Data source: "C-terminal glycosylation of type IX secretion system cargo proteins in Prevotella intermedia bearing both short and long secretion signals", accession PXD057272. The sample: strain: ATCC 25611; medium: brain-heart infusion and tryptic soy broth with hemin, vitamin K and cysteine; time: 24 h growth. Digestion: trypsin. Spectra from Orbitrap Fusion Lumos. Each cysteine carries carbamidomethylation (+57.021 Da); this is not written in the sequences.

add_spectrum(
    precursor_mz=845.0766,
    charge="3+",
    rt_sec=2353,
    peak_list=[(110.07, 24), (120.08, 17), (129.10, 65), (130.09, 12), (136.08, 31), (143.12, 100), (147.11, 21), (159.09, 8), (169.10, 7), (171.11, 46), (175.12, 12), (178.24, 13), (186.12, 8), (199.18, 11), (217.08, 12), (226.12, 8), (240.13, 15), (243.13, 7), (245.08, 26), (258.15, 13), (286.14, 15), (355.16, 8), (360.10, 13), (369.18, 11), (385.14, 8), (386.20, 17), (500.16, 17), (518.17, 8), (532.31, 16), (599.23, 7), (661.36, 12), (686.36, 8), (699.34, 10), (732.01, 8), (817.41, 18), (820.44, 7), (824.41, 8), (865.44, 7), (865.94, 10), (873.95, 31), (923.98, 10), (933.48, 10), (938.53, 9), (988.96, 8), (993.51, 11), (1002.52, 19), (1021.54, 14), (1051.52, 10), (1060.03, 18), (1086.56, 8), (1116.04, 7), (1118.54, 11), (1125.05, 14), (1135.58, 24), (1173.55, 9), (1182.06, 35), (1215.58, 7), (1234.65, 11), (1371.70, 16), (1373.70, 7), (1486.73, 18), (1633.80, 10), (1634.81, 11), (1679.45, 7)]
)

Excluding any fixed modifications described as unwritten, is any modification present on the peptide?
No reportable modification.

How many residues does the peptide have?
Number of residues: 22.

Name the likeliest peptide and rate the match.
AVDEDGTVLFDHVNFNVEKEQK
Probability: 99%

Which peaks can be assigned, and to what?
immonium H at 110.07 | immonium F at 120.08 | y1-H2O at 129.10 | y1-NH3 at 130.09 | a2 at 143.12 | y1 at 147.11 | b2 at 171.11 | DE-CO internal at 217.08 | DE internal at 245.08 | a3 at 258.15 | b3 at 286.14 | DED internal at 360.10 | y3-H2O at 386.20 | y4 at 532.31 | y5 at 661.36 | y11++ at 686.36 | y13++ at 817.41 | y14-NH3++ at 865.44 | y14-NH3++ iso1 at 865.94 | y14++ at 873.95 | y17-H2O++ at 993.51 | y17++ at 1002.52 | y8 at 1021.54 | y18-NH3++ at 1051.52 | y18++ at 1060.03 | y19-NH3++ at 1116.04 | y9-NH3 at 1118.54 | y9 at 1135.58 | y20-NH3++ at 1173.55 | y20++ at 1182.06 | y10 at 1234.65 | y11 at 1371.70 | y12 at 1486.73 | y13 at 1633.80 | y13 iso1 at 1634.81